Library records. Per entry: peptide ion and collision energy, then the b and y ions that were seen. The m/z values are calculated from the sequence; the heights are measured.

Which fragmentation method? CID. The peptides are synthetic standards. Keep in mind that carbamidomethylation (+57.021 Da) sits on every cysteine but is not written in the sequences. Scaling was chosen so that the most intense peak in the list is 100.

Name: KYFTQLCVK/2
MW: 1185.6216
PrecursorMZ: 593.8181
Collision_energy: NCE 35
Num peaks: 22
246.181 3 y2
260.152 1 y4^2+
270.644 1 b4^2+
292.166 9 b2
334.674 1 b5^2+
391.216 1 b6^2+
406.212 10 y3
439.234 5 b3
448.239 1 y7^2+
471.231 1 b7^2+
519.296 13 y4
520.765 5 b8^2+
529.771 2 y8^2+
540.282 3 b4
647.354 9 y5
668.340 3 b5
748.402 34 y6
781.424 7 b6
895.471 88 y7
941.455 9 b7
1040.523 20 b8
1058.534 100 y8

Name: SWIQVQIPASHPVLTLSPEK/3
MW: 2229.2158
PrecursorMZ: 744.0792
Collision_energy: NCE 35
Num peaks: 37
230.624 1 y4^2+
274.119 14 b2
276.155 4 y2
287.166 1 y5^2+
373.208 3 y3
387.203 9 b3
394.232 1 y7^2+
460.240 3 y4
492.292 2 y9^2+
515.261 7 b4
573.324 4 y5
604.338 9 y11^2+
614.330 23 b5
624.330 4 b11^2+
639.856 11 y12^2+
674.372 2 y6
688.383 100 y13^2+
722.391 48 b13^2+
787.456 4 y7
808.954 60 y15^2+
829.457 5 b15^2+
855.472 19 b7
858.488 45 y16^2+
886.524 9 y8
929.515 3 b17^2+
952.525 4 b8
978.041 3 b18^2+
983.577 8 y9
1023.562 8 b9
1042.562 12 b19^2+
1110.594 2 b10
1120.636 1 y10
1207.668 2 y11
1247.653 5 b11
1278.705 1 y12
1344.706 1 b12
1375.758 1 y13

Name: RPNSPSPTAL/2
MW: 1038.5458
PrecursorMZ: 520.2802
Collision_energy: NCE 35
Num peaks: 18
203.139 6 y2
254.161 3 b2
304.187 1 y3
320.164 1 b6^2+
368.204 3 b3
368.690 3 b7^2+
401.239 23 y4
419.214 9 b8^2+
454.733 100 b9^2+
488.271 2 y5
552.289 1 b5
585.324 4 y6
639.321 26 b6
672.356 1 y7
736.374 1 b7
786.399 2 y8
837.421 15 b8
908.458 11 b9

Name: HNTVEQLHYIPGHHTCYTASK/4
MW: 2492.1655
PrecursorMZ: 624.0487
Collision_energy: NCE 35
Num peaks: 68
177.082 1 b3^2+
203.618 1 y4^2+
234.145 6 y2
252.109 12 b2
285.150 1 y5^2+
291.138 4 b5^2+
305.182 2 y3
320.495 1 b8^3+
323.148 3 y8^3+
353.157 2 b3
355.167 4 b6^2+
365.165 3 y6^2+
387.842 2 y10^3+
406.230 4 y4
411.709 2 b7^2+
420.193 2 y11^3+
452.225 6 b4
463.902 2 b12^3+
480.238 32 b8^2+
484.219 42 y8^2+
512.242 3 y13^3+
552.748 17 y9^2+
555.274 19 b14^3+
557.928 28 y14^3+
561.770 25 b9^2+
569.293 6 y5
581.259 14 y10^2+
581.268 14 b5
588.957 21 b15^3+
618.312 5 b10^2+
629.785 20 y11^2+
638.309 6 y16^3+
642.301 4 b16^3+
681.323 4 y17^3+
686.327 12 y12^2+
695.349 8 b12^2+
696.655 7 b17^3+
709.326 15 b6
714.346 16 y18^3+
729.324 14 y6
730.338 8 b18^3+
748.029 87 y19^3+
754.017 11 b19^3+
763.879 41 b13^2+
767.859 47 y13^2+
783.027 6 b20^3+
786.043 100 y20^3+
822.410 25 b7
830.371 34 y7
832.408 9 b14^2+
836.388 23 y14^2+
892.930 3 y15^2+
959.469 3 b8
967.430 9 y8
1021.481 6 y17^2+
1044.479 1 b17^2+
1071.015 2 y18^2+
1104.489 1 y9
1121.539 1 y19^2+
1122.533 1 b9
1130.521 1 b19^2+
1161.511 1 y10
1174.037 1 b20^2+
1235.617 9 b10
1258.563 4 y11
1332.670 1 b11
1371.647 1 y12
1389.691 2 b12

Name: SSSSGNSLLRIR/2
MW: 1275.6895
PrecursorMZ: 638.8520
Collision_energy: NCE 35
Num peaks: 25
262.103 4 b3
288.203 41 y2
349.135 3 b4
379.256 16 y6^2+
406.157 6 b5
436.277 19 y7^2+
444.304 20 y3
464.788 16 y8^2+
495.254 8 b10^2+
508.304 38 y9^2+
520.200 7 b6
551.796 100 b11^2+
551.820 100 y10^2+
557.388 21 y4
607.232 44 b7
670.472 20 y5
720.316 4 b8
757.504 15 y6
833.400 5 b9
871.547 8 y7
928.569 13 y8
989.501 83 b10
1015.601 6 y9
1102.585 92 b11
1102.633 92 y10

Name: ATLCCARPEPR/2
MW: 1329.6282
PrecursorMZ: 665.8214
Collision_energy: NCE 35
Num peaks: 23
272.172 56 y2
286.176 1 b3
363.206 1 y6^2+
401.214 1 y3
417.191 1 b7^2+
443.222 1 y7^2+
446.207 1 b4
498.267 13 y4
523.237 1 y8^2+
530.239 1 b9^2+
579.779 1 y9^2+
606.237 1 b5
630.303 2 y10^2+
654.368 1 y5
677.275 1 b6
725.405 1 y6
833.376 12 b7
885.436 1 y7
930.428 2 b8
1045.467 1 y8
1059.471 100 b9
1156.524 2 b10
1158.551 1 y9

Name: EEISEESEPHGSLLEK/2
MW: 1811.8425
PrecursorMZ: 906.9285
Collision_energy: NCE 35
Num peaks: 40
259.092 1 b2
276.155 1 y2
372.177 2 b3
389.239 3 y3
459.209 2 b4
502.324 3 y4
548.785 1 y10^2+
584.244 1 b10^2+
588.251 3 b5
589.356 4 y5
612.754 1 b11^2+
613.307 2 y11^2+
646.377 19 y6
656.270 1 b12^2+
677.828 4 y12^2+
712.812 3 b13^2+
717.294 4 b6
721.344 25 y13^2+
769.354 2 b14^2+
777.886 27 y14^2+
783.436 5 y7
804.326 3 b7
833.876 3 b15^2+
842.407 6 y15^2+
880.489 100 y8
933.368 5 b8
1009.531 14 y9
1030.421 1 b9
1096.563 32 y10
1167.480 11 b10
1224.501 3 b11
1225.606 24 y11
1311.534 3 b12
1354.649 8 y12
1424.618 5 b13
1441.681 14 y13
1537.702 6 b14
1554.765 2 y14
1666.744 6 b15
1683.807 1 y15

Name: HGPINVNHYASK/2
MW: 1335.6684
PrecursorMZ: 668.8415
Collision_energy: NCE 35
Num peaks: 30
195.088 8 b2
234.145 5 y2
292.140 1 b3
305.182 12 y3
360.177 1 y6^2+
405.224 6 b4
409.711 1 y7^2+
435.222 12 b8^2+
466.733 2 y8^2+
468.245 17 y4
516.754 21 b9^2+
519.267 7 b5
523.275 2 y9^2+
552.273 41 b10^2+
571.801 15 y10^2+
595.789 28 b11^2+
600.312 100 y11^2+
605.304 15 y5
618.336 12 b6
719.347 13 y6
732.379 13 b7
818.416 10 y7
869.438 19 b8
932.458 18 y8
1032.501 17 b9
1045.542 3 y9
1103.538 12 b10
1142.595 48 y10
1190.570 2 b11
1199.617 14 y11

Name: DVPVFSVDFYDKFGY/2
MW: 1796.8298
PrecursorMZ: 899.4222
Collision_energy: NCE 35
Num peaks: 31
312.155 1 b3
386.171 3 y3
411.224 2 b4
470.216 1 y7^2+
514.266 3 y4
558.292 4 b5
577.264 1 y9^2+
629.293 6 y5
645.324 6 b6
694.314 1 y11^2+
706.840 2 b12^2+
744.393 3 b7
780.374 4 b13^2+
792.356 100 y6
792.374 100 y13^2+
808.885 18 b14^2+
841.909 1 y14^2+
859.420 2 b8
939.425 5 y7
1006.488 4 b9
1054.452 12 y8
1153.520 3 y9
1169.551 5 b10
1240.552 9 y10
1284.578 4 b11
1387.620 7 y11
1412.673 11 b12
1486.689 1 y12
1559.742 9 b13
1583.742 3 y13
1616.763 3 b14

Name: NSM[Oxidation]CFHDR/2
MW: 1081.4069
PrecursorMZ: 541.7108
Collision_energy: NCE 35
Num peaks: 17
175.119 25 y1
202.082 8 b2
287.640 1 y4^2+
290.146 39 y2
349.118 13 b3
367.656 3 y5^2+
427.205 52 y3
441.173 85 y6^2+
484.689 100 y7^2+
509.148 15 b4
574.273 35 y4
656.217 6 b5
734.304 67 y5
793.276 27 b6
881.339 26 y6
908.303 39 b7
968.371 1 y7